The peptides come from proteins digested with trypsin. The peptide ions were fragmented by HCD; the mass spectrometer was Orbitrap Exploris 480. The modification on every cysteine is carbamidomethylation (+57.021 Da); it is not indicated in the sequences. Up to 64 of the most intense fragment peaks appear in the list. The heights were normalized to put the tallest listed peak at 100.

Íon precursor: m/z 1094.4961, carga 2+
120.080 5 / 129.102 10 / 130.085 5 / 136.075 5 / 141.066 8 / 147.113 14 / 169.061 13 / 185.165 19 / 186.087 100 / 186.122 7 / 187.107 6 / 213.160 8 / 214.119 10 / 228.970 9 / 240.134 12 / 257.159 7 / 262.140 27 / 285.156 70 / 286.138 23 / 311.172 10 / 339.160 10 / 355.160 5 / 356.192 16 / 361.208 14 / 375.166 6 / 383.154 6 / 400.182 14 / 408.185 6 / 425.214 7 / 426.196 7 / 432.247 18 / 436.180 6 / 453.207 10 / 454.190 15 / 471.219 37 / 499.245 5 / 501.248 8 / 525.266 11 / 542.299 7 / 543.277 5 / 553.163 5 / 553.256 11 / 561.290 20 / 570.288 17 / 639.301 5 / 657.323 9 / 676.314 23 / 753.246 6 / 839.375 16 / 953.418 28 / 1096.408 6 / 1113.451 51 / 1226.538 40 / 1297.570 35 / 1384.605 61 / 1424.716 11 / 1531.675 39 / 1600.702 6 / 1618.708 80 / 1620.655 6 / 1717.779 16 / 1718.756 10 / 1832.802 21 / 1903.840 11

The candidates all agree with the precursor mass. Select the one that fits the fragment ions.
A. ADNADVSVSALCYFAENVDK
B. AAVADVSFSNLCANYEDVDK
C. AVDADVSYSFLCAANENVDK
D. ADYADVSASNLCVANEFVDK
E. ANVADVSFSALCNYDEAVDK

Answer: E
The number of matched b and y ions is 3 for A, 6 for B, 4 for C, 3 for D and 23 for E.

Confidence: 0.99
Peak labels: 147.113 -> y1+, 262.140 -> y2+, 361.208 -> y3+, 432.247 -> y4+, 561.290 -> y5+, 676.314 -> y6+, 839.375 -> y7+, 953.418 -> y8+, 1113.451 -> y9+, 1226.538 -> y10+, 1297.570 -> y11+, 1384.605 -> y12+, 1531.675 -> y13+, 1618.708 -> y14+, 1717.779 -> y15+, 1832.802 -> y16+, 1903.840 -> y17+, 186.087 -> b2+, 285.156 -> b3+, 356.192 -> b4+, 471.219 -> b5+, 570.288 -> b6+, 657.323 -> b7+, 129.102 -> y1-H2O+, 130.085 -> y1-NH3+, 543.277 -> y5-H2O+, 1600.702 -> y14-H2O+, 169.061 -> b2-NH3+, 453.207 -> b5-H2O+, 454.190 -> b5-NH3+, 553.256 -> b6-NH3+, 257.159 -> a3+, 186.122 -> NV-CO internal, 187.107 -> VS internal, 214.119 -> NV internal, 286.138 -> VAD internal, 400.182 -> NVAD internal, 120.080 -> imm. F, 136.075 -> imm. Y